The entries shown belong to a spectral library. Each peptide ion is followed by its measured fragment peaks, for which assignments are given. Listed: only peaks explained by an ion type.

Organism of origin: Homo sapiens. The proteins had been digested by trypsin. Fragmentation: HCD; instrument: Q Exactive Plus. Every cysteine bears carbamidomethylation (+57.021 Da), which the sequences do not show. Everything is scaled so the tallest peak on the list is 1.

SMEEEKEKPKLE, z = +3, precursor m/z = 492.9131
102.055 [0.303] [imm E], 104.053 [0.235] [imm M], 130.050 [0.104] [y1-H2O], 148.060 [0.245] [y1], 191.085 [1.000] [a2],
219.079 [0.203] [b2], 261.144 [0.253] [y2], 389.240 [0.083] [y3], 486.292 [0.441] [y4], 500.786 [0.086] [y8²⁺],
556.303 [0.234] [y9-H2O²⁺], 565.307 [0.106] [y9²⁺], 596.376 [0.082] [y5-H2O], 614.387 [0.145] [y5], 620.823 [0.418] [y10-H2O²⁺],
629.830 [0.320] [y10²⁺], 695.356 [0.105] [y11²⁺], 743.431 [0.111] [y6], 871.526 [0.093] [y7]
Reliability: confident